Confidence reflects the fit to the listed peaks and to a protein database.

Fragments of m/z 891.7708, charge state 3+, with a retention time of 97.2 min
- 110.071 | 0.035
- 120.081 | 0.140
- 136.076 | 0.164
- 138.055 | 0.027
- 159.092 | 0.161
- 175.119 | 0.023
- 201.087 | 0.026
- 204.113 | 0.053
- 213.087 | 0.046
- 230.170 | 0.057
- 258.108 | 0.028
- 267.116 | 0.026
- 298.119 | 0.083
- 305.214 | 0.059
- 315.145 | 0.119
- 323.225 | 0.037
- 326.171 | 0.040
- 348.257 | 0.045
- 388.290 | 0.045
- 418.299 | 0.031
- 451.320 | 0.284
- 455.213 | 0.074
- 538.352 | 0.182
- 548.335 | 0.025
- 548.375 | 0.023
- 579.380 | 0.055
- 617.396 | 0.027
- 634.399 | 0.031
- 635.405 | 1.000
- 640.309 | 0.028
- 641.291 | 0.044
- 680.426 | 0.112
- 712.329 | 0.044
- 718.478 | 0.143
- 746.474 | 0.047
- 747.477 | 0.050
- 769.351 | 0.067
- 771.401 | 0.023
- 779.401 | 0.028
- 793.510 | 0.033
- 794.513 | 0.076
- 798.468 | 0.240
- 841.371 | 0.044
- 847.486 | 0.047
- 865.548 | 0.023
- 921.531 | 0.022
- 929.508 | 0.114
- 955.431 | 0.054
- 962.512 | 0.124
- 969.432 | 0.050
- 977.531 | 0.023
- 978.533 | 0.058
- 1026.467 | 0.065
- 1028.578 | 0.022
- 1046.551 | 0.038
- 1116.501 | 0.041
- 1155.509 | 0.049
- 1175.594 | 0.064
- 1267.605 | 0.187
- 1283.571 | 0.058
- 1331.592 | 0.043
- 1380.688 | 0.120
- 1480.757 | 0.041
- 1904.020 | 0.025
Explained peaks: 451.320 [y_1 +K(tmtpro)]; 538.352 [y_2 +S]; 635.405 [y_3 +P]; 798.468 [y_4 +Y]; 929.508 [y_5 +M]; 1028.578 [y_6 +V]; 315.145 [b_2 +WQ]; 640.309 [b_5 +PDI]; 769.351 [b_6 +E]; 955.431 [b_7 +W]; 1026.467 [b_8 +A]; 1155.509 [b_9 +E]; 1283.571 [b_10 +Q]; 617.396 [y_3-H2O]; 298.119 [b_2-NH3]; 201.087 [internal AE]; 213.087 [internal PD]; 258.108 [internal EQ]; 326.171 [internal PDI]; 455.213 [internal PDIE]; 641.291 [internal PDIEW]; 712.329 [internal PDIEWA]; 120.081 [imm(F)]; 136.076 [imm(Y)]; 159.092 [imm(W)]; 305.214 [cleaved tag]
Best hit: WQPDIEWAEQFSGAVMYPSK(tmtpro) - 0.99
Modified residues: a TMTpro tag on K20 | Formula: C118[13C]7H178N26[15N]2O35S | Precursor error: +0.0 ppm | Cleavages seen: 13 of 19 | Measured neutral mass: 2672.291 Da

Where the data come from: The sample was sourced from Rattus norvegicus. Conditions of this sample: material: hippocampus; time: young adult (8 weeks old at start); tmt mix: ethanol gavage and water gavage rats; fraction: 24. The digesting enzyme was trypsin. These spectra were measured on Q Exactive HF.